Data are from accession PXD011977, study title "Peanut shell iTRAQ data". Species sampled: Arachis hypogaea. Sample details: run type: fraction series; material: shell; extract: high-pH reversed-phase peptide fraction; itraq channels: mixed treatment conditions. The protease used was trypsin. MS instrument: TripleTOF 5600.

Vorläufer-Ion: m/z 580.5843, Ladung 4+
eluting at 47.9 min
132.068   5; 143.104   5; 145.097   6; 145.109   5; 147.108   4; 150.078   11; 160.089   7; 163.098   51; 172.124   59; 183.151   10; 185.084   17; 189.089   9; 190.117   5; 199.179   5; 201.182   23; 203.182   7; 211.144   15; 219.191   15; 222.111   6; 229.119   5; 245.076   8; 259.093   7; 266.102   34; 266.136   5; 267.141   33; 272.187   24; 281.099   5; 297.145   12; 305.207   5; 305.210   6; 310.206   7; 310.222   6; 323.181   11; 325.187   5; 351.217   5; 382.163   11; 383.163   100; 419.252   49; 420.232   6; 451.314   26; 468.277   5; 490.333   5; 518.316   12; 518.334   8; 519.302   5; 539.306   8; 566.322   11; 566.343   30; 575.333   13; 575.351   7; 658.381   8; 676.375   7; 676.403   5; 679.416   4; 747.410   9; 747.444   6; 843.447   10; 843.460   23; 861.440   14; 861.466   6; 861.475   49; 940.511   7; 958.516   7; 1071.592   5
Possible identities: {"(+304.21)-NVGTANPLVLIDEIDK(+304.21)": "99%"}
Elemental formula: C89[13C]14H175N25[15N]2O32
Bonds covered: 12 of 15
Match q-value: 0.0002
Residues the ladder does not order: L10-E13
Fragment ions:
132.068   5 <?>; 143.104   5 <?>; 145.097   6 <?>; 145.109   5 <?>; 147.108   4 <?>; 150.078   11 <?>; 160.089   7 <?>; 163.098   51 <?>; 172.124   59 <?>; 183.151   10 <?>; 185.084   17 <?>; 189.089   9 <?>; 190.117   5 <?>; 199.179   5 <?>; 201.182   23 <?>; 203.182   7 <?>; 211.144   15 <?>; 219.191   15 <?>; 222.111   6 <?>; 229.119   5 <?>; 245.076   8 <?>; 259.093   7 <?>; 266.102   34 <?>; 266.136   5 <?>; 267.141   33 <?>; 272.187   24 <?>; 281.099   5 <?>; 297.145   12 <?>; 305.207   5 <?>; 305.210   6 <whole tag>; 310.206   7 <?>; 310.222   6 <?>; 323.181   11 <?>; 325.187   5 <internal NPL>; 351.217   5 <?>; 382.163   11 <?>; 383.163   100 <?>; 419.252   49 <b1>; 420.232   6 <?>; 451.314   26 <y1>; 468.277   5 <?>; 490.333   5 <a2>; 518.316   12 <b2>; 518.334   8 <?>; 519.302   5 <?>; 539.306   8 <?>; 566.322   11 <y7-H2O++>; 566.343   30 <y2>; 575.333   13 <y7++>; 575.351   7 <b3>; 658.381   8 <b4-H2O>; 676.375   7 <?>; 676.403   5 <b4>; 679.416   4 <y3>; 747.410   9 <?>; 747.444   6 <b5>; 843.447   10 <?>; 843.460   23 <b6-H2O>; 861.440   14 <?>; 861.466   6 <?>; 861.475   49 <b6>; 940.511   7 <b7-H2O>; 958.516   7 <b7>; 1071.592   5 <b8>